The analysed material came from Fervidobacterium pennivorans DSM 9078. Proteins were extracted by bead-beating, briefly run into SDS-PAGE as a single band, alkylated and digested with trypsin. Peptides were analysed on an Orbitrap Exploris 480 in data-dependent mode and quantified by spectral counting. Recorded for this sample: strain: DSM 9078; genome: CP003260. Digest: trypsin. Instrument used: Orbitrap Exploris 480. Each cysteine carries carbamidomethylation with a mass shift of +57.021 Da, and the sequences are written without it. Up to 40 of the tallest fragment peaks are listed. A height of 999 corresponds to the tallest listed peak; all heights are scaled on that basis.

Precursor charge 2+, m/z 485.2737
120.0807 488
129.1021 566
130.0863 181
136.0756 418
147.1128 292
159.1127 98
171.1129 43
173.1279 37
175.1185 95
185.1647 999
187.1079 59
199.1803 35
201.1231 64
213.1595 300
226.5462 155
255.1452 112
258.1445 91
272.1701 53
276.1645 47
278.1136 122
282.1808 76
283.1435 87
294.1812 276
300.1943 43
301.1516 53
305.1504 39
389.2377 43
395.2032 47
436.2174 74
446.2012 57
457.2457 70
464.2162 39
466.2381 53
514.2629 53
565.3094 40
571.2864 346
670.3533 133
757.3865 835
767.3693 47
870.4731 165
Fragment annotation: 147.1128 [y1] | 294.1812 [y2] | 457.2457 [y3] | 514.2629 [y4] | 571.2864 [y5] | 670.3533 [y6] | 757.3865 [y7] | 870.4731 [y8] | 213.1595 [b2] | 300.1943 [b3] | 129.1021 [y1-H2O] | 130.0863 [y1-NH3] | 282.1808 [b3-H2O] | 185.1647 [a2] | 159.1127 [internal SV-CO] | 173.1279 [internal LS-CO] | 187.1079 [internal SV] | 201.1231 [internal LS] | 278.1136 [internal GGY] | 301.1516 [internal SVGG] | 120.0807 [imm F] | 136.0756 [imm Y]
ID: VLSVGGYFK
Confidence: 0.99
Elemental formula: C47H72N10O12
Share of listed intensity explained: 83%
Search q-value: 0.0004
From protein: FAD binding protein (Ferpe_1015, H9UC81)
Position in protein: 209-217
Taxon: Fervidobacterium pennivorans
Neutral mass: 968.533 Da